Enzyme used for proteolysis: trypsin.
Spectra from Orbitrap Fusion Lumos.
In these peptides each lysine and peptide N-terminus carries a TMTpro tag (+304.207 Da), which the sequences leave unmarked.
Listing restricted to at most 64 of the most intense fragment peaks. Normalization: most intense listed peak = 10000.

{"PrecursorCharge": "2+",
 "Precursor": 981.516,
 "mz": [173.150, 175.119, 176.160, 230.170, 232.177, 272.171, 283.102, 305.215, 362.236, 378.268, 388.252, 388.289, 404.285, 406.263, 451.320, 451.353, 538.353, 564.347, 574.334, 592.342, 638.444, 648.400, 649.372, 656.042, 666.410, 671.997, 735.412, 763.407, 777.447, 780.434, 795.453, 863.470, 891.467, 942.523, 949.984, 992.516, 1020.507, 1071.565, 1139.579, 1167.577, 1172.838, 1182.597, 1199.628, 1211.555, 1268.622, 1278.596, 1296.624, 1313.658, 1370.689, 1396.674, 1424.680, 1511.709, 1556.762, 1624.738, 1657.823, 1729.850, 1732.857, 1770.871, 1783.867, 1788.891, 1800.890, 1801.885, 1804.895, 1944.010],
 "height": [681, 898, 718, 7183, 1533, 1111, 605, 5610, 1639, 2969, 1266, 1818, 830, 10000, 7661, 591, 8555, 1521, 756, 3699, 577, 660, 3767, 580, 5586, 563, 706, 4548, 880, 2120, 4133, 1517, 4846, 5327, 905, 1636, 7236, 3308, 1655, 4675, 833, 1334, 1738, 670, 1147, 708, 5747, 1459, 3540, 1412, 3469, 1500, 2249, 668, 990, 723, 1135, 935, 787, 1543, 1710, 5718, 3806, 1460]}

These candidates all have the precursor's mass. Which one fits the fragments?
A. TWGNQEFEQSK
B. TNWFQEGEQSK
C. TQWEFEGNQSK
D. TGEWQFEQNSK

Answer: A
b and y ions that find a matching peak: 19 for A, 10 for B, 9 for C and 8 for D.

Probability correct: 99%
What each peak is:
305.215  cleaved tag
378.268  a1
406.263  b1
451.320  y1
538.353  y2
564.347  a2
574.334  b2-H2O
592.342  b2
648.400  y3-H2O
666.410  y3
735.412  a4
763.407  b4
777.447  y4-H2O
795.453  y4
863.470  a5
891.467  b5
942.523  y5
992.516  a6
1020.507  b6
1071.565  y6
1139.579  a7
1167.577  b7
1182.597  y7-NH3
1199.628  y7
1268.622  a8
1296.624  b8
1313.658  y8
1370.689  y9
1396.674  a9
1424.680  b9
1511.709  b10
1556.762  y10